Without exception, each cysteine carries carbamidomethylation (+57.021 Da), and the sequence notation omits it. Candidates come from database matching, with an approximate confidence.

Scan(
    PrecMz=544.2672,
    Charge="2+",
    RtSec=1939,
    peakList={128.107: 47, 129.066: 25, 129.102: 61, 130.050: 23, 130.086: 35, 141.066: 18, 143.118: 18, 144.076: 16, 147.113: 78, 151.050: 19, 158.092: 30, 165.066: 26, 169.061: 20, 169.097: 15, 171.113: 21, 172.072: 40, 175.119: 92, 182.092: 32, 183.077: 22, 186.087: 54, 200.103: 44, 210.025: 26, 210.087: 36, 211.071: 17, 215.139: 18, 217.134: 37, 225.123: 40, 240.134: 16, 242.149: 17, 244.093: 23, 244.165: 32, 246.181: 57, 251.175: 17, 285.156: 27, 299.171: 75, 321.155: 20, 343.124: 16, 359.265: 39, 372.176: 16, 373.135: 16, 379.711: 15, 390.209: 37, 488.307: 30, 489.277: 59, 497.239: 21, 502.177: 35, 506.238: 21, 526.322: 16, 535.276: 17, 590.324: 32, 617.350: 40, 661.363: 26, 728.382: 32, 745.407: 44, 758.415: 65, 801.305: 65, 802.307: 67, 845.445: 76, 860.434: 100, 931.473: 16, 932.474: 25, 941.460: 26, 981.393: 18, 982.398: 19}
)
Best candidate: (+42.01)-NADQEELVK, almost certain, 99%
Modified residues: acetylation on the N-terminus
Chemical formula: C45H74N12O19
Precursor mass error: +0.5 ppm
Organism: Homo sapiens
Measured neutral mass: 1086.520 Da
Residues the ladder does not order: none
Matched peaks:
129.066 a1
129.102 y1-H2O
130.086 y1-NH3
147.113 y1
200.103 a2
210.087 b2-H2O
211.071 b2-NH3
246.181 y2
343.124 b3
359.265 y3
372.176 int. EEL
373.135 int. DQE
488.307 y4
502.177 int. DQEE
617.350 y5
728.382 y6-NH3
745.407 y6
860.434 y7
931.473 y8

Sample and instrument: The analysed material came from Homo sapiens. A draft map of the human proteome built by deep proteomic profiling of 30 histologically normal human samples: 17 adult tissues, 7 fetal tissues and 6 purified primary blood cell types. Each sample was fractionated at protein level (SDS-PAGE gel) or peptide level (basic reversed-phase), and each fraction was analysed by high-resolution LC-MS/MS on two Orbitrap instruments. Sample conditions: clinical group: histologically normal; time: adult; material: testis; extract: SDS-PAGE gel protein fractionation; method: gel fractionation, LTQ Orbitrap Elite; fraction: 04. The proteins were cleaved with trypsin. Fragmentation was done with HCD.